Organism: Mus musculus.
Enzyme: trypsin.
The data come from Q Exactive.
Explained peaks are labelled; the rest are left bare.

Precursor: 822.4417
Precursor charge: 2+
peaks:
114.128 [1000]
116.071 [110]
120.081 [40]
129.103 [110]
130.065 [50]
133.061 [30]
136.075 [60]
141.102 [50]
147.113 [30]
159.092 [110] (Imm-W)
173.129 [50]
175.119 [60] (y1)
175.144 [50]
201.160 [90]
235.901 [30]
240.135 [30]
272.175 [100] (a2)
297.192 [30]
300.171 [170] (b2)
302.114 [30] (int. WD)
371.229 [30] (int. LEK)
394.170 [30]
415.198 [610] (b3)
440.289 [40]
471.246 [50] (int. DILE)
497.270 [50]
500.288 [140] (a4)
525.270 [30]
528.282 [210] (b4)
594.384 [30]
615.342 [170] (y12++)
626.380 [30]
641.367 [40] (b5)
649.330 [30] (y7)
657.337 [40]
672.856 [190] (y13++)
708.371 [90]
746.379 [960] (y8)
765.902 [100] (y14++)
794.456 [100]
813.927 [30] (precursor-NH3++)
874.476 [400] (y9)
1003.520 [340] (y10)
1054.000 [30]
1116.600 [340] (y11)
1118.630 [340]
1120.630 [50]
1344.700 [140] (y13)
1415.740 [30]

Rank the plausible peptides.
LWDILEKPGSSTAAR
Est. probability: 99%

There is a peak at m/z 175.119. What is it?
The peak at m/z 175.119 comes from y1, that is, the last residue (R), charge 1+.

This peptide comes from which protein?
Potassium voltage-gated channel subfamily V member 1 (Kcnv1, Q8BZN2), residues 199 to 213.

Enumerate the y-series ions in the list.
y1, y7, y8, y9, y10, y11, y12, y13 and y14.